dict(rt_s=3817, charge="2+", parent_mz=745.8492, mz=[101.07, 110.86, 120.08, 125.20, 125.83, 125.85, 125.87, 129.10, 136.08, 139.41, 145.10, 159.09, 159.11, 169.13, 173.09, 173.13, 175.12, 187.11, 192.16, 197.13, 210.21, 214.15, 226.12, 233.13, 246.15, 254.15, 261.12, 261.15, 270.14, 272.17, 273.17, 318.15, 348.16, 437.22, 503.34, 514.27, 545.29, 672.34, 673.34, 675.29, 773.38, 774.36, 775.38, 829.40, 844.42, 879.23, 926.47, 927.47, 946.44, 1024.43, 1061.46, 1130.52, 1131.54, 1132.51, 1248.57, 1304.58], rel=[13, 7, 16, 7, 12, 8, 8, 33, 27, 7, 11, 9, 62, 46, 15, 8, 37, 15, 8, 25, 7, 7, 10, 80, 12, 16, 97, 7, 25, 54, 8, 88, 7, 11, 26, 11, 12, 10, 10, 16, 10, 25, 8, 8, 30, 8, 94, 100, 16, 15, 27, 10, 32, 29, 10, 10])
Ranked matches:
  SVTAADTAVYYCAR | 0.99
Formula: C64H99N17O22S; Monoisotopic mass: 1489.6871 Da; Precursor error: -2.2 ppm; Explained intensity: 23%; Bonds covered: 8 of 13; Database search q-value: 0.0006; Precursor neutral mass: 1489.684 Da; Order taken from the database: S1-V2, T3-A4, T7-A8, Y10-C12
Peak identities: 175.12 y(1), 246.15 y(2), 675.29 y(5), 774.36 y(6), 946.44 y(8), 1061.46 y(9), 1132.51 y(10), 1304.58 y(12), 187.11 b(2), 270.14 b(3)-H2O, 159.11 a(2), 136.08 immonium Y

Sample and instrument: The study's record names Mycobacterium tuberculosis and Homo sapiens. Experimental condition: extract: FASP tryptic digest. The digest was prepared with trypsin. Spectra were recorded on Q Exactive using HCD fragmentation.